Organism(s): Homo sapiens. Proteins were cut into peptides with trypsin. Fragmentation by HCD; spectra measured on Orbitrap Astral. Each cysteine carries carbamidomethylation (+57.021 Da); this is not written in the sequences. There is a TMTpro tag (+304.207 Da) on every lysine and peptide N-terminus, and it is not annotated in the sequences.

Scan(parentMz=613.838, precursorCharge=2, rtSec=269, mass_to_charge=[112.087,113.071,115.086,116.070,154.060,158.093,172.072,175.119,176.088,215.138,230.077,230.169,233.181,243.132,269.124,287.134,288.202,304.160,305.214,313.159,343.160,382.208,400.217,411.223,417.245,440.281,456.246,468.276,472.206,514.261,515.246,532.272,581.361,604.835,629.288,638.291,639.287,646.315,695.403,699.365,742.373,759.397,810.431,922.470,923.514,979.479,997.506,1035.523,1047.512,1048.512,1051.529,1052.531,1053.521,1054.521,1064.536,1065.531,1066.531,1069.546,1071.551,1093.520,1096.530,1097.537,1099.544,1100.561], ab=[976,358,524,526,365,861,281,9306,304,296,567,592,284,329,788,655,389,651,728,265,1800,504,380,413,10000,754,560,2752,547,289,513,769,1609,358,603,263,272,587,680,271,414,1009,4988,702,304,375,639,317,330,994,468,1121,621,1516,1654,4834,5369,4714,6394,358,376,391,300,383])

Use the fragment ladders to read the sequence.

Converting the precursor at m/z 613.838 (2+) to neutral mass gives 1225.661 Da.

y-ion ladder, read starting at the C-terminus, from H2O plus a proton (19.018):
y1 175.119: +156.101 = R
y2 304.160: +129.041 = E
y3 417.245: +113.085 = L/I
y4 532.272: +115.027 = D
y5 646.315: +114.043 = N
y6 759.397: +113.082 = L/I
Whole peptide (MH+) minus the last y ion: 467.27 = Y with the terminal +304.21

b series (read from the N-terminus; start 1.007, a proton):
b1 468.276: +467.269 = Y with the terminal +304.21
b2 581.361: +113.085 = L/I
b3 695.403: +114.042 = N
b4 810.431: +115.028 = D
b5 923.514: +113.083 = L/I
Mass difference, last b ion to MH+ minus H2O: 285.14 = a gap (could be E + R, or V + W, in either order)

The matched peptide is YLNDLER, calculated mass 1225.663 Da. The masses do not tell L from I, so that choice is not read from the ladders.

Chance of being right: 0.99
Fragment annotation:
112.087	imm(R-NH3)
158.093	y1-NH3
175.119	y1
215.138	internal LE-CO
230.077	internal ND
243.132	internal LE
287.134	y2-NH3
304.160	y2
305.214	intact tag
343.160	internal LND
400.217	y3-NH3
417.245	y3
440.281	a1
456.246	internal LNDL
468.276	b1
472.206	internal NDLE
514.261	y4-H2O
515.246	y4-NH3
532.272	y4
581.361	b2
604.835	precursor-H2O++
629.288	y5-NH3
646.315	y5
695.403	b3
742.373	y6-NH3
759.397	y6
810.431	b4
923.514	b5
1035.523	b6-NH3